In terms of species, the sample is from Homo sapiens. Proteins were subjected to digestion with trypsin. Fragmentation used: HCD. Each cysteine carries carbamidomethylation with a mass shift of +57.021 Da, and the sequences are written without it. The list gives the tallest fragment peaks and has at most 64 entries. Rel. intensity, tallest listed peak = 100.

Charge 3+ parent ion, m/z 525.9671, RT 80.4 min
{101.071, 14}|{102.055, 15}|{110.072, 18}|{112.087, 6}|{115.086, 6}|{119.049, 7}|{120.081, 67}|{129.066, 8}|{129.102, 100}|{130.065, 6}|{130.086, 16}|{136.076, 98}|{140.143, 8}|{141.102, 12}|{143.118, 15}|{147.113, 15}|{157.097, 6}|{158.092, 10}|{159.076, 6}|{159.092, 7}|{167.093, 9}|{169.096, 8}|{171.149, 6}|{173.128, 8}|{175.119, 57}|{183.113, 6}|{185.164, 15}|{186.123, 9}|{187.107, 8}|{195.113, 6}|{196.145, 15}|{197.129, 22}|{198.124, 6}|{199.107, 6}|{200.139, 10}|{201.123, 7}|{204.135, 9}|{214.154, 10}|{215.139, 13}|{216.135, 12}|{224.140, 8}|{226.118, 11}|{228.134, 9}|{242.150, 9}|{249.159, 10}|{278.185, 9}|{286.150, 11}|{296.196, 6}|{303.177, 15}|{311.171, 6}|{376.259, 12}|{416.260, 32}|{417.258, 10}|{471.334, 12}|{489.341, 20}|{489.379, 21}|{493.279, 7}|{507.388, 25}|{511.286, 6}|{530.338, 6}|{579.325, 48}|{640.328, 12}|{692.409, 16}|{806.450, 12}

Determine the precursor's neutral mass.
Take the m/z, subtract 1.00728, multiply what remains by 3, and you get 1574.879 Da.

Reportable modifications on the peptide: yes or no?
None to report.

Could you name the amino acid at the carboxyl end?
The residue is arginine (R).

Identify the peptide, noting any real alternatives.
QLSKAEINLYLQR (confidence 0.99)

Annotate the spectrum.
immonium Y at 136.08; y(1)+ at 175.12; y(4)+ at 579.33; y(3)+ at 416.26; y(5)+ at 692.41; immonium E at 102.06; y(2)+ at 303.18; a(1)+ at 101.07; b(6)-NH3+ at 640.33; y(6)+ at 806.45; y(2)-NH3+ at 286.15; a(2)+ at 214.15; y(1)-NH3+ at 158.09; b(2)+ at 242.15; b(2)-H2O+ at 224.14; b(3)-H2O+ at 311.17; immonium R-NH3 at 112.09; b(5)-NH3+ at 511.29